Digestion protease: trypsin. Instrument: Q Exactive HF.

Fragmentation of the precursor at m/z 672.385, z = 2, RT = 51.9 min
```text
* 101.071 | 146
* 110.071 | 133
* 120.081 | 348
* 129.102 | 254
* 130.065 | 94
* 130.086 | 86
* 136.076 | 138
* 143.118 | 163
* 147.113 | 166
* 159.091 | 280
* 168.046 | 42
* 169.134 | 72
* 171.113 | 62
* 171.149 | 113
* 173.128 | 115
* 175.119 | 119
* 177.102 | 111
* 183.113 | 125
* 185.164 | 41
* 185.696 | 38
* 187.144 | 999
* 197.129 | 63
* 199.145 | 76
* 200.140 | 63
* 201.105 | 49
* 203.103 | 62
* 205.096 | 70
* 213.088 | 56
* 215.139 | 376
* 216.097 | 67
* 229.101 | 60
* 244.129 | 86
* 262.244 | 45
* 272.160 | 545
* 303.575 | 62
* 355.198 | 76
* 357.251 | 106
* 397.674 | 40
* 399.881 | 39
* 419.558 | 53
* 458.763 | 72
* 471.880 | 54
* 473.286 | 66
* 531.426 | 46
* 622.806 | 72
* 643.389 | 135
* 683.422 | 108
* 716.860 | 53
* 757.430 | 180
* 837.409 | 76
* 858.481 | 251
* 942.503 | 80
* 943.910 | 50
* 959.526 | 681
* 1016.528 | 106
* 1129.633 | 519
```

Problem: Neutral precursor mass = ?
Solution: Result 1342.755 Da; calc: (m/z − 1.00728) × 2.

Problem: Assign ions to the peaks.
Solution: 187.144 = a2, 959.526 = y9, 272.160 = b3, 1129.633 = y11, 215.139 = b2, 858.481 = y8, 757.430 = y7, 143.118 = internal-IG-CO, 643.389 = y6, 175.119 = y1, 942.503 = y9-NH3, 216.097 = internal-TN, 473.286 = y4, 197.129 = b2-H2O, 171.113 = internal-IG, 203.103 = internal-TT

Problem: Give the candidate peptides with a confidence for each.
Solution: TIGITTNGINLAR
Match probability: 99%
Other possibilities: none close